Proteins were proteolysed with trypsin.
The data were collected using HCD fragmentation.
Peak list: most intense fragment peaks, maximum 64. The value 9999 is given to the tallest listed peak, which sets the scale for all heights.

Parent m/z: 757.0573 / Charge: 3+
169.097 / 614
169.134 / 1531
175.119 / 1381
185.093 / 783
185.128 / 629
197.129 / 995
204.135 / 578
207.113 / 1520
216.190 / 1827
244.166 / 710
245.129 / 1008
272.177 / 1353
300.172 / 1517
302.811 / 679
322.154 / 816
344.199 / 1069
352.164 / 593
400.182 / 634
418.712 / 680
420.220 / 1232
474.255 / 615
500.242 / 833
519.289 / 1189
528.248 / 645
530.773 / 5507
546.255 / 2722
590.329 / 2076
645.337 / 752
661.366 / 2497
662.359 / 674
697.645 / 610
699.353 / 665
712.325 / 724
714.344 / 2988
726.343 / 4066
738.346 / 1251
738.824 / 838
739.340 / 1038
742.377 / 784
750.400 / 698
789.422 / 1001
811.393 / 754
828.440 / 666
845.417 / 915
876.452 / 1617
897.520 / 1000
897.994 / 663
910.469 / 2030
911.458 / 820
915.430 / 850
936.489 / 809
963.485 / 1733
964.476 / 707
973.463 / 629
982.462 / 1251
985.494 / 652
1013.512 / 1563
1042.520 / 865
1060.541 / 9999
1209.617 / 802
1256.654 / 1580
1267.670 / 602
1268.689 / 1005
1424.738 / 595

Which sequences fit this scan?
- LWPFVSDPAPVPSSQAAVSSAR (high)

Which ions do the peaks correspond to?
y11 at 1060.541 | y11++ at 530.773 | internal PFVSD at 546.255 | y7 at 661.366 | y6 at 590.329 | y10 at 963.485 | y9 at 876.452 | y13 at 1256.654 | b9 at 1013.512 | internal PV-CO at 169.134 | b2 at 300.172 | y1 at 175.119 | a2 at 272.177 | y4 at 420.220 | y5 at 519.289 | internal PFV at 344.199 | internal PF at 245.129 | y8 at 789.422 | internal PV at 197.129 | b7 at 845.417 | y11-H2O at 1042.520 | b11 at 1209.617 | internal PS at 185.093 | y20++ at 985.494 | internal PSSQ at 400.182 | internal PA at 169.097 | y15 at 1424.738